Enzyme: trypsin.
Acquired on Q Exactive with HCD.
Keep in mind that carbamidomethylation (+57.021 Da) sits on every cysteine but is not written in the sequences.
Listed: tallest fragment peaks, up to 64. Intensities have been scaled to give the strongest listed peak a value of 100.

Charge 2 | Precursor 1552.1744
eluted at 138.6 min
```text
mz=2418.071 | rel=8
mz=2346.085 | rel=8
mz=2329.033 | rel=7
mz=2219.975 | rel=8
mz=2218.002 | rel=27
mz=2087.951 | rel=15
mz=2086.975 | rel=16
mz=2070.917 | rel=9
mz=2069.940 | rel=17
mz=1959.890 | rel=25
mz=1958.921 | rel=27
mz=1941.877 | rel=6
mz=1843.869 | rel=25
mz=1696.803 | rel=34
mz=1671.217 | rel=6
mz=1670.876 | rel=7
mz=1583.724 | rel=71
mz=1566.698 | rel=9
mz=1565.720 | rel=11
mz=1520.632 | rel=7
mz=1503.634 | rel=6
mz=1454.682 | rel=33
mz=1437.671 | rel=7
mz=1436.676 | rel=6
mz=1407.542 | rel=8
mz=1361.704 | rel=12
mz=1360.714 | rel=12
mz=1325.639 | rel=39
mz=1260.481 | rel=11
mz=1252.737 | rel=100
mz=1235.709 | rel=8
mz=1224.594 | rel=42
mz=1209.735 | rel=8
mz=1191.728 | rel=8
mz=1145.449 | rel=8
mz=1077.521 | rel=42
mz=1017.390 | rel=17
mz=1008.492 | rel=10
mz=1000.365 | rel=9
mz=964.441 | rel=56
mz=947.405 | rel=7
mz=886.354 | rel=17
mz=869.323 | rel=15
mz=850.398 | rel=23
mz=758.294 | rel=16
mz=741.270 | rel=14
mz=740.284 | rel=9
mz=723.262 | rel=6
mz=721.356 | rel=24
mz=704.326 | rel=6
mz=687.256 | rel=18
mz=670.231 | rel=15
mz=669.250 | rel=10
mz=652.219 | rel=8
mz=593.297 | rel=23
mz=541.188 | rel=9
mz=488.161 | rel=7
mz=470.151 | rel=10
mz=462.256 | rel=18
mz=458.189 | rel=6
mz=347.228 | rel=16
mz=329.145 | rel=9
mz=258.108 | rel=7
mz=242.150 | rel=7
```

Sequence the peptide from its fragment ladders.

Precursor: m/z 1552.1744; charge: 2+; neutral mass: 3102.334 Da.

y series, read from the C-terminus, starting from water plus a proton (19.018):
y 347.228: +328.210 = unidentified residues
y 462.256: +115.028 = D
y 593.297: +131.041 = M
y 721.356: +128.059 = Q
y 850.398: +129.042 = E
y 964.441: +114.043 = N
y 1077.521: +113.080 = L/I
y 1224.594: +147.073 = F
y 1325.639: +101.045 = T
y 1454.682: +129.043 = E
y 1583.724: +129.042 = E
y 1696.803: +113.079 = L/I
y 1843.869: +147.066 = F
y 2218.002: +374.133 = unidentified residues
End of the y ladder to MH+: 885.34 = unidentified residues

Beginning at a proton (1.007), read the b ions from the N-terminus:
b 329.145: +328.138 = unidentified residues
b 458.189: +129.044 = E
b 687.256: +229.067 = perhaps D + N (order unknown)
b 758.294: +71.038 = A
b 886.354: +128.060 = Q
b 1017.390: +131.036 = M
b 1145.449: +128.059 = Q
b 1260.481: +115.032 = D
b 1407.542: +147.061 = F
b 1520.632: +113.090 = L/I

Result: [gap 328.138]E[gap 229.067]AQMQDFLEETFLNEQMD[gap 328.210], incomplete where a mass is shown. Any L could be I.

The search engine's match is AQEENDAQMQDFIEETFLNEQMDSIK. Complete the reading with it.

328.138 Da is AQE, whose residues add up to 328.138.
229.067 Da is ND, whose residues add up to 229.070.
328.210 Da is SIK, whose residues add up to 328.211.
Peptide mass: 3102.343 Da (calculated).

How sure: 0.99
Assignments: int QE 258.108, b3 329.145, y3 347.228, b4 458.189, y4 462.256, int EEND 488.161, y5 593.297, b6-18 669.250, b6-17 670.231, b6 687.256, y6-17 704.326, y6 721.356, b7-18 740.284, b7-17 741.270, b7 758.294, y7 850.398, b8-17 869.323, b8 886.354, y8-17 947.405, y8 964.441, b9-17 1000.365, b9 1017.390, y9 1077.521, b10 1145.449, y10 1224.594, b11 1260.481, y11 1325.639, b12 1407.542, y12-18 1436.676, y12-17 1437.671, y12 1454.682, b13 1520.632, y13-18 1565.720, y13-17 1566.698, y13 1583.724, y14 1696.803, y15 1843.869, y16-17 1941.877, y16 1958.921, y17-17 2069.940, y17 2086.975, y18 2218.002, y19-17 2329.033, y19 2346.085